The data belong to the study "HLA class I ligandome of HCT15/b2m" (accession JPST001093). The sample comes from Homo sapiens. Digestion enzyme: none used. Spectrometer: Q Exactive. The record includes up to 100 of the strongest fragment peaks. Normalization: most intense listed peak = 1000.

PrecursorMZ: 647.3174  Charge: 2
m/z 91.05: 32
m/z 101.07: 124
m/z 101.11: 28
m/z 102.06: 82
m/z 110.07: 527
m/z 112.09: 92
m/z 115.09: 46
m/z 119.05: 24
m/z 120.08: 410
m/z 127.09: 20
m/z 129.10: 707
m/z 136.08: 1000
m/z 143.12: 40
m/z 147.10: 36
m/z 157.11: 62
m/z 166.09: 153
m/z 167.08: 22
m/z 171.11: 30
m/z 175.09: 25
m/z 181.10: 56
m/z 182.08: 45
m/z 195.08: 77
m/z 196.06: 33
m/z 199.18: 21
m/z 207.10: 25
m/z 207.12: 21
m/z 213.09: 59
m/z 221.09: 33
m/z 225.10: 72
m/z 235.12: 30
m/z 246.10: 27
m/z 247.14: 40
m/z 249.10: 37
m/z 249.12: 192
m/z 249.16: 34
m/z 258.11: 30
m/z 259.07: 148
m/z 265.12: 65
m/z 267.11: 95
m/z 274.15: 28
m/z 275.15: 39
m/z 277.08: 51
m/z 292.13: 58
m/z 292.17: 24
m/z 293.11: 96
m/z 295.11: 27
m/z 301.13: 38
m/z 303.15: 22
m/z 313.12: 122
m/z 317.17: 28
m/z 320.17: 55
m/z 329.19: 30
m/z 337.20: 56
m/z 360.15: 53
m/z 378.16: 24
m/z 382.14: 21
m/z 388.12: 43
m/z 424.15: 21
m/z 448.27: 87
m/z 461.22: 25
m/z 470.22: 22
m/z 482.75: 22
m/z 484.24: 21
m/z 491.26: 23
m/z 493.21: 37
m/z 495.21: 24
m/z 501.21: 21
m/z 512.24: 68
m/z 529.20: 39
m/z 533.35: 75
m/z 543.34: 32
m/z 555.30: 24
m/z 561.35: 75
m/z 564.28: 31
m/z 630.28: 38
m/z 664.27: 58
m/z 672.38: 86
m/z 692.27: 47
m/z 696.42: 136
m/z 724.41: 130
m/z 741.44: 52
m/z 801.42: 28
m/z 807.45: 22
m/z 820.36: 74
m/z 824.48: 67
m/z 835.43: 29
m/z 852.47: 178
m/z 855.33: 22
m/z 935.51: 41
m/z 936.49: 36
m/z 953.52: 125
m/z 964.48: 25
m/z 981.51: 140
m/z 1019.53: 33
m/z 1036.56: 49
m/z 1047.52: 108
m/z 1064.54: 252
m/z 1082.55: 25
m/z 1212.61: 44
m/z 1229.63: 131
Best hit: RYKLYQEM[Oxidation]F (prob. 99%)
Modified residues: oxidation on M8 | Chemical formula: C60H88N14O16S | Monoisotopic mass: 1292.6223 Da | Mass error: -1.6 ppm | Share of listed intensity explained: 43% | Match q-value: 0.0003
Identified fragments:
imm Q	101.07
imm K	101.11
imm E	102.06
imm R-NH3	112.09
imm F	120.08
imm Y	136.08
y1+	166.09
y2-CH4SO+	249.12
y2-H2O+	295.11
b2-NH3+	303.15
y2+	313.12
b2+	320.17
y3-CH4SO+	378.16
y3-H2O+	424.15
b3+	448.27
b7-NH3++	482.75
b7++	491.26
a4+	533.35
b4-H2O+	543.34
b4+	561.35
a5+	696.42
b5+	724.41
a6+	824.48
b6+	852.47
a7+	953.52
b7-NH3+	964.48
b7+	981.51